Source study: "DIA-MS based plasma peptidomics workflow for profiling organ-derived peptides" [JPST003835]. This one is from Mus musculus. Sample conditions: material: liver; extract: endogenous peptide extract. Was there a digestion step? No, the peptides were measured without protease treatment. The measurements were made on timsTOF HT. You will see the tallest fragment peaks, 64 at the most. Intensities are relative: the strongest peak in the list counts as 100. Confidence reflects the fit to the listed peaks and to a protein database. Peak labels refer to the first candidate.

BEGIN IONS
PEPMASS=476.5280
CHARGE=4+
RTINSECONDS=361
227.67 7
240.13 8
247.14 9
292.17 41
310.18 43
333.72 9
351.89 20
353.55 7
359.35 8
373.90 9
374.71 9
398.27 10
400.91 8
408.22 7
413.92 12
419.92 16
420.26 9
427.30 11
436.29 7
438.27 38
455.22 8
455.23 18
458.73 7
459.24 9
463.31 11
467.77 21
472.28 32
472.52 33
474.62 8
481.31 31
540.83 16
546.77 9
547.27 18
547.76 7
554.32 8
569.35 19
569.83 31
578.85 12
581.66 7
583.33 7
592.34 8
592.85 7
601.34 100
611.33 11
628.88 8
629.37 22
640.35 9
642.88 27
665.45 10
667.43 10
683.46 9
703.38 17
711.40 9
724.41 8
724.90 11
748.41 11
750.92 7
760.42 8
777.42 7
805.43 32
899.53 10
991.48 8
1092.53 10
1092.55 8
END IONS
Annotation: y2 +YK 310.18, y3 +K 438.27, y4 +Y 601.34, y5 +F 748.41, y5++ 374.71, y6 +G 805.43, y8 +GE 991.48, y9 +T 1092.53, y9++ 546.77, y12++ +GKK 703.38, y15+++ +KKL 592.34, b6 683.46, y2-H2O 292.17, y3-H2O 420.26, y7-H2O++ 458.73, y13-H2O++ 750.92, b2-NH3 240.13, b4-NH3 481.31, b6-H2O 665.45, b6-NH3++ 333.72, b10-H2O++ 540.83, b11-H2O++ 569.35, b11-NH3++ 569.83, b12-H2O++ 642.88, b13-H2O++ 724.41, b13-NH3++ 724.90, parent-NH3++++ 472.28, internal-KKLG 427.30, internal-YKY 455.23, y7-H2O++ M+1 459.24, parent-NH3++++ M+1 472.52
Interpretation: QKKLGKKTGEGFYKYK
Assignment confidence: high, 99%
Next best: none found
Formula: C89H143N23O23; Bond coverage: 10 of 15; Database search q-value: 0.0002; Protein: Hydroxyacyl-coenzyme A dehydrogenase, mitochondrial (Hadh, Q61425); Protein positions: 299-314; Species: Mus musculus; Observed mass: 1902.083 Da; Stretches of unproven order: K2-L4, G5-K6, G9-E10, Y15-K16